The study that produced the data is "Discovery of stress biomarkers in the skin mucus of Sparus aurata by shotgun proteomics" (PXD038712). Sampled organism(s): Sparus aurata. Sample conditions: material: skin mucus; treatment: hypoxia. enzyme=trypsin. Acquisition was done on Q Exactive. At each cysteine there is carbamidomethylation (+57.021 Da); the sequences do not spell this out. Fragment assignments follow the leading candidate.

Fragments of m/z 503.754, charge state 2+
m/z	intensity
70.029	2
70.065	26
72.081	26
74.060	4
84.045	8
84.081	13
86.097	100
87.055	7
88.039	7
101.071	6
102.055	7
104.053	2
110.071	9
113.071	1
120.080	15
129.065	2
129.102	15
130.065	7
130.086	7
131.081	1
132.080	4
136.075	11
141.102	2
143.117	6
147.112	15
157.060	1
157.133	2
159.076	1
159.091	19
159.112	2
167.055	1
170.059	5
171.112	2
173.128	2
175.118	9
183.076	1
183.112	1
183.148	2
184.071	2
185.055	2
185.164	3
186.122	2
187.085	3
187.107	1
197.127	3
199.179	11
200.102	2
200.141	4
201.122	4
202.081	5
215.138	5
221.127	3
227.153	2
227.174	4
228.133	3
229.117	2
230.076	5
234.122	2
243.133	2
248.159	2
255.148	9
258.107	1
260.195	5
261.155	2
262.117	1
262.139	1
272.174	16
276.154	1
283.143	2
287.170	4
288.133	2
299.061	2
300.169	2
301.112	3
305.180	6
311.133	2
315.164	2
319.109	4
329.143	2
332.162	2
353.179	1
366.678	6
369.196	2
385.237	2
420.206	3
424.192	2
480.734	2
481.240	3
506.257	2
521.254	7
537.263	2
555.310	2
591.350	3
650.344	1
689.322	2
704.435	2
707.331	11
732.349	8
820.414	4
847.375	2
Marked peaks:
147.112 → y1 +K
248.159 → y2 +T
305.180 → y3 +G
420.206 → y4 +D
521.254 → y5 +T
707.331 → y6 +W
820.414 → y7 +L
300.169 → b2 +WL
129.102 → y1-H2O
130.086 → y1-NH3
287.170 → y3-H2O
689.322 → y6-H2O
272.174 → a2
74.060 → Imm-T
84.081 → Imm-K-NH3
86.097 → Imm-L/I
88.039 → Imm-D
159.091 → Imm-W
Proposed peptides:
- WLWTDGTK	high, 99%
Monoisotopic mass: 1005.4920 Da
Share of listed intensity explained: 42%
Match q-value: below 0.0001
Organism: Sparus aurata
Observed mass: 1005.493 Da
Probable second peptide in the scan: LLEAQIASGGIIDPEHGHR (4+, m/z 504.02): y1 175.118, b2 227.174, y3 369.196, y4 506.257, b5 555.310, y6 732.349, y7 847.375